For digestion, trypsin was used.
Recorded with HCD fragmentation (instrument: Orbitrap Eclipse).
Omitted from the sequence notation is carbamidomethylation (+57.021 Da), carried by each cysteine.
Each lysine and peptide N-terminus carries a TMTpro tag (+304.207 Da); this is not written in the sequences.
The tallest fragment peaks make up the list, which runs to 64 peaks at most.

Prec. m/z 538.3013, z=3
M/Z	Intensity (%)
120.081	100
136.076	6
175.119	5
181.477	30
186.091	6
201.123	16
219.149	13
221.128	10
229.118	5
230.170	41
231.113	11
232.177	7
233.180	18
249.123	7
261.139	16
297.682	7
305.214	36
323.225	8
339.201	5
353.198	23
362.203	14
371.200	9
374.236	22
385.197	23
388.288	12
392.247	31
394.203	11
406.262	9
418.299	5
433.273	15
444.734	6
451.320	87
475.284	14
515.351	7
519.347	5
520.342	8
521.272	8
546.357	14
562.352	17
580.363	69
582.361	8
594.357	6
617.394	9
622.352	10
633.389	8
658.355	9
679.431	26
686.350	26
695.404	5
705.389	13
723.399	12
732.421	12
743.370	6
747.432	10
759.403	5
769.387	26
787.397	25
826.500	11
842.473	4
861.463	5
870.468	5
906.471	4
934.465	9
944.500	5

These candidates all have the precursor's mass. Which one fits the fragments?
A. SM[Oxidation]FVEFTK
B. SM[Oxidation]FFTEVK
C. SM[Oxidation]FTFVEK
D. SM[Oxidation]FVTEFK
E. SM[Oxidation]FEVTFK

C - SM[Oxidation]FTFVEK. Count the b and y ions that match: 3 for A, 5 for B, 8 for C, 3 for D and 3 for E.

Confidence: near certain
Interpreted peaks:
* 120.081 = immonium F
* 201.123 = internal-VE-CO
* 221.128 = internal-FT-CO
* 229.118 = internal-VE
* 231.113 = internal-FT-H2O
* 249.123 = internal-FT
* 305.214 = cleaved tag
* 392.247 = b1
* 451.320 = y1
* 475.284 = b2-CH4SO
* 521.272 = b2-H2O
* 562.352 = y2-H2O
* 580.363 = y2
* 622.352 = b3-CH4SO
* 658.355 = a3
* 679.431 = y3
* 686.350 = b3
* 723.399 = b4-CH4SO
* 759.403 = a4
* 769.387 = b4-H2O
* 787.397 = b4
* 826.500 = y4
* 870.468 = b5-CH4SO
* 906.471 = a5
* 934.465 = b5